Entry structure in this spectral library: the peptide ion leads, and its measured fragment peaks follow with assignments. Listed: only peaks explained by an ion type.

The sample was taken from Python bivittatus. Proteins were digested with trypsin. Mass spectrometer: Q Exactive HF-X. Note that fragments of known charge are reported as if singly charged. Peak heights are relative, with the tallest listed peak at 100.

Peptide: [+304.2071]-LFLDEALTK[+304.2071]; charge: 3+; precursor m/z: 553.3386
120.081   11 [imm F], 187.144   5 [internal LT-28],
201.087   3 [internal EA], 215.139   7 [internal LT],
217.082   3 [internal DE-28], 229.118   11 [internal LD],
245.077   30 [internal DE], 276.687   4 [y2^2+],
305.214   11 [whole tag], 316.114   3 [internal DEA],
324.223   4 [y3-18^2+], 358.161   3 [internal LDE],
376.186   6 [internal FLD], 390.303   6 [a1],
418.298   46 [b1], 451.320   60 [y1],
534.357   4 [y2-18], 537.372   4 [a2],
565.367   78 [b2], 647.441   7 [y3-18],
650.455   4 [a3], 665.451   23 [y3],
678.451   44 [b3], 718.477   7 [y4-18],
736.490   4 [y4], 793.477   100 [b4],
894.525   9 [a5], 922.520   61 [b5],
965.563   6 [a6], 975.546   3 [b6-18],
993.557   35 [b6]
Match confidence: 0.99

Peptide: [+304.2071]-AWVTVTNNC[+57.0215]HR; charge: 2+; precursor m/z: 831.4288
110.072   3 [imm H], 175.119   13 [y1],
305.214   6 [whole tag], 312.177   2 [y2],
348.256   7 [a1], 376.251   20 [b1],
534.336   3 [a2], 562.331   10 [b2],
661.399   8 [b3], 683.266   2 [y5-17],
762.446   4 [b4], 784.315   2 [y6-17],
801.341   6 [y6], 861.514   3 [b5],
900.410   4 [y7], 1001.457   14 [y8],
1100.526   10 [y9], 1286.605   18 [y10],
1661.845   100 [parent]
Match confidence: 0.99

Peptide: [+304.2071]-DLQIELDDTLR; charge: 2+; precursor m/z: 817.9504
158.093   10 [y1-17], 175.119   57 [y1],
271.175   8 [y2-17], 288.203   9 [y2],
305.214   16 [whole tag], 389.251   100 [y3],
420.242   47 [b1], 504.278   86 [y4],
533.325   18 [b2], 661.384   54 [b3],
732.389   29 [y6], 774.468   31 [b4],
903.511   19 [b5], 904.514   19 [b5 M+1],
1102.576   12 [y9], 1131.624   15 [b7]
Match confidence: 0.99